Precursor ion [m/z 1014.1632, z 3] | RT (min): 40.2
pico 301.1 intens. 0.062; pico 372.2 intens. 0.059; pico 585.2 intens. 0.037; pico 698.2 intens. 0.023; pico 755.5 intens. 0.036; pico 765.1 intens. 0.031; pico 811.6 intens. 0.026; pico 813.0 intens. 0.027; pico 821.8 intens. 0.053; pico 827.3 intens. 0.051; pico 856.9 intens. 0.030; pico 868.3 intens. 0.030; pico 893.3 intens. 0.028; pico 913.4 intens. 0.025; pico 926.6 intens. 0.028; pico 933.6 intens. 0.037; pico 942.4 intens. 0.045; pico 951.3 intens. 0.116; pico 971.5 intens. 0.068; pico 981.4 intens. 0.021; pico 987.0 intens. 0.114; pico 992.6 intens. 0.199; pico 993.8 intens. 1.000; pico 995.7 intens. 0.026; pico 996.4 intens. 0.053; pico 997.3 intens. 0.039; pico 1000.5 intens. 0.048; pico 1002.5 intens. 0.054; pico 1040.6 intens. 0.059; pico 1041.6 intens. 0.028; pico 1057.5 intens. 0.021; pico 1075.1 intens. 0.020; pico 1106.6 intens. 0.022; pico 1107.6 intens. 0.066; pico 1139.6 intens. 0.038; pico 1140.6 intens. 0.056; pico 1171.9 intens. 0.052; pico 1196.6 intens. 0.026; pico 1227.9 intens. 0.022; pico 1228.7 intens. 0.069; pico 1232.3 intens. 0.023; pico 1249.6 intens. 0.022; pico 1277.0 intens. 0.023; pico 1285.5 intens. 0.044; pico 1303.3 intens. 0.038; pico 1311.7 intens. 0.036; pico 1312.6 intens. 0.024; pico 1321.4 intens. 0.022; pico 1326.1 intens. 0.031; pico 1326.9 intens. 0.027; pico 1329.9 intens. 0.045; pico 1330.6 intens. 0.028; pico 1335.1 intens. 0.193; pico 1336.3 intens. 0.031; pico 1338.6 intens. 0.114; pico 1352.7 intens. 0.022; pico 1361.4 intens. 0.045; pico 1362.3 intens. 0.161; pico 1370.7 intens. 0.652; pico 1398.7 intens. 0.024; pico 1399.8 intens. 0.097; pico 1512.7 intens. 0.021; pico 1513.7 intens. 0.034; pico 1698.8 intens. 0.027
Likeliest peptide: KN(+0.98)HKEEM(+15.99)SQLTGQNSGDVNVEINVAPGK, very weak, 35% / KNHKEEM(+15.99)SQ(+0.98)LTGQNSGDVNVEINVAPGK, very weak, 20% / KNHKEEM(+15.99)SQLTGQ(+0.98)NSGDVNVEINVAPGK, very weak, 10% / KNHKEEM(+15.99)SQLTGQN(+0.98)SGDVNVEINVAPGK, very weak, 10%
Neutral mass: 3039.468 Da
Fragment assignments (best match):
ion	m/z
y3	301.1
y4	372.2
y6	585.2
y8	827.3
y9	926.6
y10	1040.6
y11	1139.6
y13	1311.7
y14	1398.7
y15	1512.7
b14 2+	821.8
b17 2+	951.3
b20 2+	1107.6
b21 2+	1171.9
b22 2+	1228.7
b23 2+	1285.5
b24 2+	1335.1
b25 2+	1370.7
y10 isotope	1041.6
y13 isotope	1312.6

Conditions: The study's record names Caenorhabditis elegans and Homo sapiens. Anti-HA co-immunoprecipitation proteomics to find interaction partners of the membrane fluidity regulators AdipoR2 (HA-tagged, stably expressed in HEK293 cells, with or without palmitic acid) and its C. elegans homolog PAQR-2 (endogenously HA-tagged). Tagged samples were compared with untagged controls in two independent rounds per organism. Experimental condition: material: whole worms; extract: anti-HA immunoprecipitate; method: Orbitrap Fusion, CID ion trap. Protease: trypsin. MS2 fragmentation method: CID. Low-resolution MS/MS; allow 0.5 m/z on fragment masses.